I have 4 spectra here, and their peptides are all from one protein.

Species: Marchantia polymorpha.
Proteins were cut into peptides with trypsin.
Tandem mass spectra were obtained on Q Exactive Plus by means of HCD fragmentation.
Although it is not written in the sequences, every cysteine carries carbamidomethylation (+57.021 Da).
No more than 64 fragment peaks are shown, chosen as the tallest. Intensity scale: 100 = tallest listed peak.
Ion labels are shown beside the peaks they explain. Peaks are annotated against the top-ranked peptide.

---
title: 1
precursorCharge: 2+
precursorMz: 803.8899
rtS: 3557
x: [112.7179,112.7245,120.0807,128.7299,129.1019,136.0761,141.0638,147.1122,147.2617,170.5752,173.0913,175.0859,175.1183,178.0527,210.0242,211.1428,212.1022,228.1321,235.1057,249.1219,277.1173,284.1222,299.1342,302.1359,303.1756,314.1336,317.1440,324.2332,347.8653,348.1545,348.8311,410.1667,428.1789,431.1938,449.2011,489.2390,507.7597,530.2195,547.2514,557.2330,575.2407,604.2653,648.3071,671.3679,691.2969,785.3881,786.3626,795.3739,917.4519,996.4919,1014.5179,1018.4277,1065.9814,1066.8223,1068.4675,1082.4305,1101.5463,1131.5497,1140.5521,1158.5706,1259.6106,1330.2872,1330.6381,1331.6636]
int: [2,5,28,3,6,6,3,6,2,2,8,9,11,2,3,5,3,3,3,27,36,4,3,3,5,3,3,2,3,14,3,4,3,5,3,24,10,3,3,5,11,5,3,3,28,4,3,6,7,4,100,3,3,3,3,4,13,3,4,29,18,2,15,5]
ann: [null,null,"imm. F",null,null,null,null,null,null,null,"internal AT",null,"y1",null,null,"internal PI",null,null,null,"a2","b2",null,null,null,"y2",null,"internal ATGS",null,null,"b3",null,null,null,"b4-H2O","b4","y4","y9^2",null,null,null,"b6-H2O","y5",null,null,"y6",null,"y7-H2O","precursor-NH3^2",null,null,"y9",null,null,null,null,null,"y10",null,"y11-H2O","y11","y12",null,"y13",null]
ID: FEATGSPIISDGEQR (confidence 0.99)

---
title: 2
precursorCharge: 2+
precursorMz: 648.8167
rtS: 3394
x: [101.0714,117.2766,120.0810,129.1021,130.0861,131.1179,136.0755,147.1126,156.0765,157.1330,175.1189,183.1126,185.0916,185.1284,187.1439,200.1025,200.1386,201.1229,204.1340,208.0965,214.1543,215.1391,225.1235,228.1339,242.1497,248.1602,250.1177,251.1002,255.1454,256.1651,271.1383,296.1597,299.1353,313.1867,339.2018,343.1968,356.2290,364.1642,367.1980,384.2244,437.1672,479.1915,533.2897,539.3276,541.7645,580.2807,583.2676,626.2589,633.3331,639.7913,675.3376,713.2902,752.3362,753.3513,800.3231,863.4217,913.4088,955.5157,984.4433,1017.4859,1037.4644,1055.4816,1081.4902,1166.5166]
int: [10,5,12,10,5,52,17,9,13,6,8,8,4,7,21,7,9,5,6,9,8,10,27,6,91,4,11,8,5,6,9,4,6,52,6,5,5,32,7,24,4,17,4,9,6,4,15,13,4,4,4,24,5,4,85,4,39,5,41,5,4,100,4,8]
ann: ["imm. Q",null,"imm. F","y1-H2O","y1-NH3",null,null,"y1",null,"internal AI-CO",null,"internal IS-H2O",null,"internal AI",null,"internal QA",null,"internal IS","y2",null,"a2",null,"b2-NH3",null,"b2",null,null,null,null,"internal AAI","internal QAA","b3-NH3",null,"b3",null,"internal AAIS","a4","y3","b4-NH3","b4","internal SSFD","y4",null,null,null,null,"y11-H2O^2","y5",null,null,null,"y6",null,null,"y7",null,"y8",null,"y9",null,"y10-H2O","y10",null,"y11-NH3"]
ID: LQAAISSFDCGK (confidence 0.99)

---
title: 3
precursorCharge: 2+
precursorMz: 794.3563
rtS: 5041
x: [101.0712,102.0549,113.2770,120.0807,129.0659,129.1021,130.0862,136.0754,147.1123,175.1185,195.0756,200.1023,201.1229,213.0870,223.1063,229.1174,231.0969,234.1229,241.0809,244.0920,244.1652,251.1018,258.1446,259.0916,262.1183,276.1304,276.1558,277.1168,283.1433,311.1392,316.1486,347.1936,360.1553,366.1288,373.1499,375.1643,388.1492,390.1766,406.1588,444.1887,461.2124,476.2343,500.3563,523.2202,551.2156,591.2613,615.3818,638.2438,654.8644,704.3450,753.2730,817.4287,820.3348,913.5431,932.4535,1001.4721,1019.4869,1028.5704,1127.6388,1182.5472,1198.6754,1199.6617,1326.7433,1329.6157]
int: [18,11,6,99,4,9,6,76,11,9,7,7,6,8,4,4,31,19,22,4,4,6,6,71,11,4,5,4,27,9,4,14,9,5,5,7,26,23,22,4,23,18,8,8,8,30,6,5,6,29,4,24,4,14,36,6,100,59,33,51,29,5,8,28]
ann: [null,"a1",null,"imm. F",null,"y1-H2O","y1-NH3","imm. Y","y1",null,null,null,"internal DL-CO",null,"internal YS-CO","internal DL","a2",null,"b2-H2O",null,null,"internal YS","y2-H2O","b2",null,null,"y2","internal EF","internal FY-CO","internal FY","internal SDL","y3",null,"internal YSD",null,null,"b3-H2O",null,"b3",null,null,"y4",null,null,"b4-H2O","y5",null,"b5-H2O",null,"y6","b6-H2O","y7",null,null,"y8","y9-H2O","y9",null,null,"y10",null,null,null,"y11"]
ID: EEFYSDLLDEAEK (confidence 0.99)

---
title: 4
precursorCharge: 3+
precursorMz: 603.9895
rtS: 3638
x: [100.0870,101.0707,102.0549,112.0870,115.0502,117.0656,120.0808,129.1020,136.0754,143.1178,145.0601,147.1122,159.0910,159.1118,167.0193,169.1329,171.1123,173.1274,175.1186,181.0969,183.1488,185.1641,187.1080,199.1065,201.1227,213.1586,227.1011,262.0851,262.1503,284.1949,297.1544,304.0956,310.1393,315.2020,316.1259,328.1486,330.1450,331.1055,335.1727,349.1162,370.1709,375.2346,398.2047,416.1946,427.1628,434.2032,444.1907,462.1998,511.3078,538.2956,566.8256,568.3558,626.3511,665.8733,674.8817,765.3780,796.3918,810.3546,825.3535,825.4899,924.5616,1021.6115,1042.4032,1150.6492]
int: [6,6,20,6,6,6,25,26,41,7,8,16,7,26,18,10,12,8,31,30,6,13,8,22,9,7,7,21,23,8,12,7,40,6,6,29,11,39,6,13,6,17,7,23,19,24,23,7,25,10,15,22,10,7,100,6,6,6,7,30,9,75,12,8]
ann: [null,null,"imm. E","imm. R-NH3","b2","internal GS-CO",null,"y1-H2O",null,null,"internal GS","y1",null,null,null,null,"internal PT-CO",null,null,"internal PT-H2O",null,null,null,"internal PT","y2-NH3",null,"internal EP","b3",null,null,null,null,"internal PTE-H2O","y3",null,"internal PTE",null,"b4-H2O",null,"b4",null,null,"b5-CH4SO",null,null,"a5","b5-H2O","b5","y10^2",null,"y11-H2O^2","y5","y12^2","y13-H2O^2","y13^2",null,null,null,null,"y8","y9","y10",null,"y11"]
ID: GGM(+15.99)SIPTEPVGSLPRPAK (confidence 0.99)

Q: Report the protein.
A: Cobalamin-independent methionine synthase MetE C-terminal/archaeal domain-containing protein (MARPO_0028s0065, A0A2R6X9I8).

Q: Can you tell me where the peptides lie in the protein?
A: GGMSIPTEPVGSLPRPAK (2-19), LQAAISSFDCGK (20-31), FEATGSPIISDGEQR (52-66), EEFYSDLLDEAEK (161-173).

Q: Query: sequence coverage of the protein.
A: The peptides cover 58 of the 383 residues, i.e. 15%.